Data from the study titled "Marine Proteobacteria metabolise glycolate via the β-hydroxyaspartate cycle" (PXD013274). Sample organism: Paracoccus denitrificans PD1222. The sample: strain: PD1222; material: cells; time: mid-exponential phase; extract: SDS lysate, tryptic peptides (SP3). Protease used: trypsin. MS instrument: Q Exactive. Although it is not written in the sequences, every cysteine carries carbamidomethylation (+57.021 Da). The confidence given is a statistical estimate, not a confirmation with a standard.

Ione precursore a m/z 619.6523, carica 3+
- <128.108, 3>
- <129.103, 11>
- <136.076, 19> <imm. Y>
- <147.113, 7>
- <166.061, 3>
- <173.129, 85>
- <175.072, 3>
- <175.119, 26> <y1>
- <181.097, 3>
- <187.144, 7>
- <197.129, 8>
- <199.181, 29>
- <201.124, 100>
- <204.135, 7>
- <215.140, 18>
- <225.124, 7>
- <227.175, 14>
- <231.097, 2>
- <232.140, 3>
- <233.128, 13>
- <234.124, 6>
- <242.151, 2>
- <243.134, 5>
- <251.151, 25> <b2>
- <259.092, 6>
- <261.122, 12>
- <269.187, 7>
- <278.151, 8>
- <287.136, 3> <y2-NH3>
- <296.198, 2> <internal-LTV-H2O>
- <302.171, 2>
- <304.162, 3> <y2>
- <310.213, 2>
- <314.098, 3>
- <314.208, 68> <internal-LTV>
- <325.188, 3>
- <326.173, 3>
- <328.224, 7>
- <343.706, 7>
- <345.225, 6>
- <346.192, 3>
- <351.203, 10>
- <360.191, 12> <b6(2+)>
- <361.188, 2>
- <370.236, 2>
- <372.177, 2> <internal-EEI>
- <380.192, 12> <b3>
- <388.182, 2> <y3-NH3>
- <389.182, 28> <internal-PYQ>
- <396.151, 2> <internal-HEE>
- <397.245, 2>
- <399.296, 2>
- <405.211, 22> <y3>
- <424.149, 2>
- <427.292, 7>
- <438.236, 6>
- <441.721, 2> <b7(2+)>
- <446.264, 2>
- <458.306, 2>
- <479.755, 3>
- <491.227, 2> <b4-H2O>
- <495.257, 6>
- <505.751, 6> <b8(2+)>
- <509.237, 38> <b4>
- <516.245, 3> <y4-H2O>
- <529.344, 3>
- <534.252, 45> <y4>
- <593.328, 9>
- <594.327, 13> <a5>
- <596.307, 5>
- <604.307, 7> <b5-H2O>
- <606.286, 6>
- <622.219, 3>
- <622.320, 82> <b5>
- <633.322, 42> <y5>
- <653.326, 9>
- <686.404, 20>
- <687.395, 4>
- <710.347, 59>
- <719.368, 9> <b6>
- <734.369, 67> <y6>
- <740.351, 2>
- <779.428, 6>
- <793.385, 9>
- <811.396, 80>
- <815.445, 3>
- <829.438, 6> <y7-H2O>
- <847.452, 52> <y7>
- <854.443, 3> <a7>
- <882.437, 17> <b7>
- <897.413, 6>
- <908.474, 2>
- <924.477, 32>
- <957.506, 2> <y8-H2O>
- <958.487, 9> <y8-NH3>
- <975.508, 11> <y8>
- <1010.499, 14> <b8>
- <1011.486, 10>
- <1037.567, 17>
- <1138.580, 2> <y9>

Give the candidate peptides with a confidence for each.
LHEEIPYQLTVETER (confidence 0.99)

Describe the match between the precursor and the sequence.
Calculated m/z 619.6511 implies an error of +1.9 ppm.

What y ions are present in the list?
y1, y2, y3, y4, y5, y6, y7, y8 and y9.

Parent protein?
GTPase Era (era, A1AZ38), residues 205 to 219.

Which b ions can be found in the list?
b2, b3, b4, b5, b6, b7 and b8.